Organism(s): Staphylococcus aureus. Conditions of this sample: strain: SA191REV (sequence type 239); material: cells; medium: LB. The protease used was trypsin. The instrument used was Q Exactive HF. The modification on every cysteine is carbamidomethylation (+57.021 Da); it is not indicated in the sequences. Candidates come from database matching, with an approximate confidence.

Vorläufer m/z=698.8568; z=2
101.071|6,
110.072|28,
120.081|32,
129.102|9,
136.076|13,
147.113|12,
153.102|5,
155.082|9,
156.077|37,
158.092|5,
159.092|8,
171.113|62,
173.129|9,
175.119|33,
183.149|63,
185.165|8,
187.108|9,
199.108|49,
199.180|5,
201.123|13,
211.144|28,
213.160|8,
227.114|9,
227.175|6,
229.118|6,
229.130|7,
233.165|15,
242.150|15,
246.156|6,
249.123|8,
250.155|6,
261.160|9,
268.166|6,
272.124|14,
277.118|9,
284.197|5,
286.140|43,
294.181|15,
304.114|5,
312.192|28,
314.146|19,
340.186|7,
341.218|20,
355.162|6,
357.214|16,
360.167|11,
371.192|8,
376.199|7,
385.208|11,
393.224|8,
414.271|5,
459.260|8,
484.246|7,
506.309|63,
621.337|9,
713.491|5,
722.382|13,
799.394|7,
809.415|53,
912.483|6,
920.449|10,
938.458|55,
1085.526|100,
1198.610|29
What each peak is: y1 at 175.119, y2 at 246.156, y3 at 393.224, y4 at 506.309, y5 at 621.337, y6 at 722.382, y7 at 809.415, y8 at 938.458, y9 at 1085.526, y10 at 1198.610, b2 at 199.108, b3 at 312.192, b4 at 459.260, y1-17 at 158.092, y2-17 at 229.130, y3-17 at 376.199, y8-18 at 920.449, b3-18 at 294.181, a2 at 171.113, a3 at 284.197, int. PI-28 at 183.149, int. DL-28 at 201.123, int. PI at 211.144, int. DL at 229.118, int. IF-28 at 233.165, int. FE-28 at 249.123, int. IF at 261.160, int. FE at 277.118, int. STD at 304.114, Imm-F at 120.081
Peptide candidates:
  TPIFESTDLFAR, almost certain, 99%
Modifications: none; Elemental formula: C64H97N15O20; Monoisotopic mass: 1395.7034 Da; Error: -3.1 ppm; Bonds covered: 10 of 11; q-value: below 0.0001